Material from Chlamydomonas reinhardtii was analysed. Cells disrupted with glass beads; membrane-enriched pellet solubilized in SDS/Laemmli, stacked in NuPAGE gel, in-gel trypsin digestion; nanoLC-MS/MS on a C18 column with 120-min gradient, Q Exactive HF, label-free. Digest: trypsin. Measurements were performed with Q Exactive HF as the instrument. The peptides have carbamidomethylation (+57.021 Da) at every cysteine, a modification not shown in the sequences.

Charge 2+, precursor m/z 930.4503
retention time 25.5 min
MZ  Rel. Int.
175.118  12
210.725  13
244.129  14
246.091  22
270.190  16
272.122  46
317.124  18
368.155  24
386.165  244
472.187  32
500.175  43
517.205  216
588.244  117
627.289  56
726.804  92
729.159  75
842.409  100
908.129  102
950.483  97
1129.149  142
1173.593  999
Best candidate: [+27.9949]-SGVNMAVPTGGSQSNIQGK (35%)
Matched peaks: 1173.593 (y12) | 272.122 (b3 +[+27.9949]-SGV) | 386.165 (b4 +N) | 517.205 (b5 +M) | 588.244 (b6 +A) | 368.155 (b4-18) | 500.175 (b5-17) | 244.129 (a3) | 246.091 (internal NM) | 317.124 (internal NMA)